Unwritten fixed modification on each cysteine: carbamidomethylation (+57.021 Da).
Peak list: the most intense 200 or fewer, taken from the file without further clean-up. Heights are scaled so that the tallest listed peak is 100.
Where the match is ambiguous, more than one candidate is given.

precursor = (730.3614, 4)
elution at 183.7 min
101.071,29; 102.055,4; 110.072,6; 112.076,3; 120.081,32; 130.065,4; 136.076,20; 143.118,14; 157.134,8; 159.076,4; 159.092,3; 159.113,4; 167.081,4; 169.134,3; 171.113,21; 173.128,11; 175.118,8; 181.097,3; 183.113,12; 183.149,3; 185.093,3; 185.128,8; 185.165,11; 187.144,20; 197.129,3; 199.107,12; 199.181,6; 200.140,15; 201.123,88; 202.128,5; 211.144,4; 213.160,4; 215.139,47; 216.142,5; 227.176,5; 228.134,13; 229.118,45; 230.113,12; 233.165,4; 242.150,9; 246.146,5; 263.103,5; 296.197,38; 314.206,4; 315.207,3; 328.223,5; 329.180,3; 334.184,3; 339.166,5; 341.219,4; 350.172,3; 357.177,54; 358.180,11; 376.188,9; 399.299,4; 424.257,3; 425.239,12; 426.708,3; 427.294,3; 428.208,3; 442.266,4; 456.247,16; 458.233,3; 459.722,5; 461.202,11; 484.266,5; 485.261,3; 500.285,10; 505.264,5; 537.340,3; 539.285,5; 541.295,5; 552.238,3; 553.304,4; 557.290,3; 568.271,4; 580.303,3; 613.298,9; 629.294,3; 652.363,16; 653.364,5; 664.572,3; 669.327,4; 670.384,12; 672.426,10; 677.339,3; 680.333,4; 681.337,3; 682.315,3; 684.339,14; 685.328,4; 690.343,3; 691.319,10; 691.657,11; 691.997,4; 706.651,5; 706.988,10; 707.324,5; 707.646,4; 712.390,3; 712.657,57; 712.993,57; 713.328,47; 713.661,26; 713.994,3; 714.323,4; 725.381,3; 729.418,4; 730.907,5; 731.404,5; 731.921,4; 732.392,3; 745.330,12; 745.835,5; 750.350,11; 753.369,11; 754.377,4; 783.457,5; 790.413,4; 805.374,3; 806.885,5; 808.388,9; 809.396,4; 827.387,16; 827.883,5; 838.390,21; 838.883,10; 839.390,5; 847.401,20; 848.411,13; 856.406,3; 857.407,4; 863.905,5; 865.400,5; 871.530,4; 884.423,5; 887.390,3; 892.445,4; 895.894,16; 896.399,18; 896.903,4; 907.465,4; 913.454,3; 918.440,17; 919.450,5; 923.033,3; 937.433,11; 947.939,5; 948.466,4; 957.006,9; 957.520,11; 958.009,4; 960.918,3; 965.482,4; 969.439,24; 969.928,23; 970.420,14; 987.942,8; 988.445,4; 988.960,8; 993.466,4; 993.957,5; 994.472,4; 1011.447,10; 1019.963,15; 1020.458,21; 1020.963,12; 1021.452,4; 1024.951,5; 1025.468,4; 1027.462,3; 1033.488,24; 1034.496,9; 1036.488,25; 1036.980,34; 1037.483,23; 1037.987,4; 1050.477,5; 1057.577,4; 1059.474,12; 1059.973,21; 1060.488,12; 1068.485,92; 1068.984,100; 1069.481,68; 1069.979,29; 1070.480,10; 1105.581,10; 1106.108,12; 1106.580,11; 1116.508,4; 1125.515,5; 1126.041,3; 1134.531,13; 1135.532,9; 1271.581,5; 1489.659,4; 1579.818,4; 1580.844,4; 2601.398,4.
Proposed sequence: DLQVTLIPTFDSVAM[Oxidation]HTWYAETHAR (prob. 99%)
Mods: oxidation on M15 | Elemental formula: C131H196N34O40S | Precursor mass error: +3.3 ppm | Bond coverage: 19 of 24 | Protein: Microtubule-associated protein 1S (MAP1S, Q66K74) | Taxon: Homo sapiens | Precursor neutral mass: 2917.416 Da
Ion assignments: imm Q at 101.071, imm E at 102.055, imm H at 110.072, imm F at 120.081, imm Y at 136.076, internal VA-CO at 143.118, imm W at 159.092, internal VA at 171.113, y1 at 175.118, internal PT-H2O at 181.097, internal IP-CO at 183.149, internal TL-CO at 187.144, internal TL-H2O at 197.129, internal PT at 199.107, internal LI-CO at 199.181, internal QV-CO at 200.140, a2 at 201.123, a2 isotope at 202.128, internal IP at 211.144, internal TL at 215.139, internal TL isotope at 216.142, internal LI at 227.176, internal QV at 228.134, b2 at 229.118, internal LQ at 242.150, internal FD at 263.103, internal VTL-H2O at 296.197, internal VTL at 314.206, internal TLI at 328.223, a3 at 329.180, b3-H2O at 339.166, internal LQV at 341.219, b3 at 357.177, b3 isotope at 358.180, internal VTLI at 427.294, internal LQVT at 442.266, b4 at 456.247, internal PTFD at 461.202, y4 at 484.266, b5-H2O at 539.285, b5 at 557.290, y5 at 613.298, b6-H2O at 652.363, b6-H2O isotope at 653.364, b6 at 670.384, y6 at 684.339, y18³⁺ at 712.657, y18³⁺ isotope at 712.993, y18³⁺ 2nd isotope at 713.328, y18³⁺ 3rd isotope at 713.661, y12²⁺ at 745.330, y12²⁺ isotope at 745.835, y19³⁺ at 750.350, b7 at 783.457, y14²⁺ at 838.390, y7 at 847.401, y7 isotope at 848.411, b16-NH3²⁺ at 884.423, y15-NH3²⁺ at 887.390, y15²⁺ at 895.894, y15²⁺ isotope at 896.399, y15²⁺ 2nd isotope at 896.903, y16-CH4SO²⁺ at 937.433, y16-NH3²⁺ at 960.918, y16²⁺ at 969.439, y17-NH3²⁺ at 1011.447, y17²⁺ at 1019.963, y17²⁺ isotope at 1020.458, y17²⁺ 2nd isotope at 1020.963, y8 at 1033.488, y8 isotope at 1034.496, y18-CH4SO²⁺ at 1036.488, y18-CH4SO²⁺ isotope at 1036.980, y18-CH4SO²⁺ 2nd isotope at 1037.483, y18-CH4SO²⁺ 3rd isotope at 1037.987, y18-H2O²⁺ at 1059.474, y18-NH3²⁺ at 1059.973, y18²⁺ at 1068.485, y18²⁺ isotope at 1068.984, y18²⁺ 2nd isotope at 1069.481, y18²⁺ 3rd isotope at 1069.979, y9-H2O at 1116.508, y9 at 1134.531, y9 isotope at 1135.532, y10 at 1271.581, y12 at 1489.659

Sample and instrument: The sample derives from Homo sapiens. Sample details: material: prostate tissue, FFPE radical prostatectomy; extract: whole cell protein extract, FASP digest; method: super-SILAC spike-in, SAX fractionation, Q Exactive. Protease: trypsin. Acquired with HCD fragmentation.